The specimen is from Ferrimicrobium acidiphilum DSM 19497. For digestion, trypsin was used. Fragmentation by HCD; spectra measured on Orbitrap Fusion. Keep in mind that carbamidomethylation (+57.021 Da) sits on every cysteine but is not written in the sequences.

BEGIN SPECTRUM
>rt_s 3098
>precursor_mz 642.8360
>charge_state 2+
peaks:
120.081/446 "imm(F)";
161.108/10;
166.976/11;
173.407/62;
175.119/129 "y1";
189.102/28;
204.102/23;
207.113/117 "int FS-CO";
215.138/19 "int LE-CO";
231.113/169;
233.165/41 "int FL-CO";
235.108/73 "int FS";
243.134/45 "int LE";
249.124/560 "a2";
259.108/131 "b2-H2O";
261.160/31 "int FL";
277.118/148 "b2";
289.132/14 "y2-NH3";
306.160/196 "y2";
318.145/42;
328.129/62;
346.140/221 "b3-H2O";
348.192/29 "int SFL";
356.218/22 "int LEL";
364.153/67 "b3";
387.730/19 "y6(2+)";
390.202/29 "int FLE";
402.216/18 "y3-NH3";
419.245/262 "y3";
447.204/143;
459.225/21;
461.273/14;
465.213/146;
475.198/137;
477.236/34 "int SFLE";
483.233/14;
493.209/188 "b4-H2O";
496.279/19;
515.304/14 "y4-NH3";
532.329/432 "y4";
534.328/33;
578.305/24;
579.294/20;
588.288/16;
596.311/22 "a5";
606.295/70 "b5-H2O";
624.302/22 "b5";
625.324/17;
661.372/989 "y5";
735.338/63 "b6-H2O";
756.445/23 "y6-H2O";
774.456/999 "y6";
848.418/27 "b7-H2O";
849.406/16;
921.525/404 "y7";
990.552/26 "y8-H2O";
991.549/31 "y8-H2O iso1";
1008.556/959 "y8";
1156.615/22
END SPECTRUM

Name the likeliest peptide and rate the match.
EFSFLELLMR (99%)